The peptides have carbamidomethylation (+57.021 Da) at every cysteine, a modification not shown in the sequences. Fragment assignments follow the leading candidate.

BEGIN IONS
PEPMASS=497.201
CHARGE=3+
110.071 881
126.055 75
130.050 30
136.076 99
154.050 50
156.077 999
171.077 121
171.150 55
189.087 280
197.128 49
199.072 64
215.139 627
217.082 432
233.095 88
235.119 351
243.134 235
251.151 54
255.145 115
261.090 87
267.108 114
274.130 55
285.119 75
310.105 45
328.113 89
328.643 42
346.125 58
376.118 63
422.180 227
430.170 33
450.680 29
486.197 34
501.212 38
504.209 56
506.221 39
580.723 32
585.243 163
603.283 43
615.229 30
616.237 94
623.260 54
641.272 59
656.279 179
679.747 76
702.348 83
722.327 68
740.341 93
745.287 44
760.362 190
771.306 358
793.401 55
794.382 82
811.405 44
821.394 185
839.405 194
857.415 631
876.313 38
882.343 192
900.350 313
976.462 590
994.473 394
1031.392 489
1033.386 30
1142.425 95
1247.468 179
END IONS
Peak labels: 110.07 [immonium H], 136.08 [immonium Y], 156.08 [y1], 189.09 [internal ES-CO], 199.07 [internal ES-H2O], 215.14 [a2], 217.08 [internal ES], 233.10 [internal EM-CO], 243.13 [b2], 261.09 [internal EM], 267.11 [y2-H2O], 285.12 [y2], 328.11 [internal ESE-H2O], 328.64 [y5++], 346.13 [internal ESE], 376.12 [internal MED], 422.18 [y3], 430.17 [internal YHE], 450.68 [y7++], 501.21 [internal AYHE], 580.72 [y9++], 585.24 [y4], 615.23 [y10-H2O++], 656.28 [y5], 679.75 [y11-H2O++], 771.31 [y6], 882.34 [y7-H2O], 900.35 [y7], 1031.39 [y8], 1142.43 [y9-H2O], 1247.47 [y10]
Best hit: LESEMEDAYHEH
Probability: 0.99
PTMs: none
Elemental formula: C62H88N16O25S
Backbone bonds with an ion: 10 of 11
Taxon: Homo sapiens
Specificity: one end was not made by the enzyme
Residues whose order the peaks leave open: L1-E2

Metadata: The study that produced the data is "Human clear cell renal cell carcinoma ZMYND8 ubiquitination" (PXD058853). The sample was taken from Homo sapiens. Recorded for this sample: strain: HEK293T; material: cell lysate immunoprecipitate; genotype: overexpression of tagged ZMYND8, ubiquitin and SPOP. Digestion of the proteins employed trypsin. Instrument for these spectra: LTQ Orbitrap Elite. Fragment peaks have been charge-reduced to 1+ wherever their charge could be determined.